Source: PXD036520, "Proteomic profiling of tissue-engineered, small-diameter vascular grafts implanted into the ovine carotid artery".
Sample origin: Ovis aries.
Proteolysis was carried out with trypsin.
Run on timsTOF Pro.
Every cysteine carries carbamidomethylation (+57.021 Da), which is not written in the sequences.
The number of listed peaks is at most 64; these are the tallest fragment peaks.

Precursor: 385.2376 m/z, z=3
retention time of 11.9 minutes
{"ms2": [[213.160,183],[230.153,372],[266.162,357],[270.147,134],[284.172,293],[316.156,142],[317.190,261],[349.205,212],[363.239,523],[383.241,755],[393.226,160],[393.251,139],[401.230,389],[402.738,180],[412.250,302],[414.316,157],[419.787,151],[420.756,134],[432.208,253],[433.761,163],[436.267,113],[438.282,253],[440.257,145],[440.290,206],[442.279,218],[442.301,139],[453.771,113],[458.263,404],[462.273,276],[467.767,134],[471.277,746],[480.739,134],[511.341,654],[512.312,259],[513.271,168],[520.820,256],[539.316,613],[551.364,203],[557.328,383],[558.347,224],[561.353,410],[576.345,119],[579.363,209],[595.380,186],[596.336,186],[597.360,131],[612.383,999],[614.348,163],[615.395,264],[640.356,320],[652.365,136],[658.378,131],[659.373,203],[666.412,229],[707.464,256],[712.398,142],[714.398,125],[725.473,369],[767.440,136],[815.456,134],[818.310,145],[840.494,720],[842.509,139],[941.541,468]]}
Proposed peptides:
1. IVTDLTKVHK	about even, 50%
2. LVTDLTKVHK	about even, 50%
Mass alone cannot separate the I and L versions.
Measured neutral mass: 1152.691 Da
Interpreted peaks (best match):
y2	284.172
y3	383.241
y4	511.341
y5	612.383
y6	725.473
y6++	363.239
y7	840.494
y7++	420.756
y8	941.541
y8++	471.277
b2	213.160
y2-H2O	266.162
y6-H2O	707.464
y8-H2O++	462.273
int(LTKV)	442.301
int(DLTK)	458.263